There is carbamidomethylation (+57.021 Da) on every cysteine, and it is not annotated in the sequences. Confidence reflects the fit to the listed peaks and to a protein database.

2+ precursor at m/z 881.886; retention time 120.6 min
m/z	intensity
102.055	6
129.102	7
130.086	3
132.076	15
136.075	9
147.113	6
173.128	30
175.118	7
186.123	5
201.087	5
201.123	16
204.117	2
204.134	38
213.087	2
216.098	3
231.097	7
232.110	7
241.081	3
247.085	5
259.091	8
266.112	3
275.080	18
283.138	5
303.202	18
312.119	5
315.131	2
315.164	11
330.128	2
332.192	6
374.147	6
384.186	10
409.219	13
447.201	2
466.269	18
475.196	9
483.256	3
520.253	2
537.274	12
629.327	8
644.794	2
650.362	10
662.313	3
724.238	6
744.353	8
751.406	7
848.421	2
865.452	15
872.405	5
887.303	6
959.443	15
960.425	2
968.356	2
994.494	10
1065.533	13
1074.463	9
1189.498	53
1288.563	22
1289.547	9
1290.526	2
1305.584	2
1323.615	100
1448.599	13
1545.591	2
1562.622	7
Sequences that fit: {"SLNCVDDSQDYYVGK": 0.99}
Molecular formula: C74H111N19O29S | Theoretical neutral mass: 1761.7516 Da | Intensity explained: 52% | Cleavages seen: 13 of 14 | From protein: Prostate stem cell antigen (PSCA, O43653) | Location: 58-72 | Taxon: Homo sapiens | Neutral mass: 1761.757 Da
Marked peaks: 129.102 -> y1-H2O, 130.086 -> y1-NH3, 136.075 -> Imm-Y, 147.113 -> y1, 173.128 -> a2, 186.123 -> y2-H2O, 201.123 -> b2, 204.134 -> y2, 216.098 -> int SQ, 247.085 -> int NC-CO, 275.080 -> int NC, 303.202 -> y3, 315.164 -> b3, 330.128 -> int VDD, 374.147 -> int NCV, 447.201 -> a4, 466.269 -> y4, 475.196 -> b4, 629.327 -> y5, 644.794 -> y11++, 744.353 -> y6, 872.405 -> y7, 959.443 -> y8, 1074.463 -> y9, 1189.498 -> y10, 1288.563 -> y11, 1448.599 -> y12, 1562.622 -> y13

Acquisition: In terms of species, the sample is from Homo sapiens. Recorded for this sample: fraction: 07. Tandem mass spectra were obtained by HCD.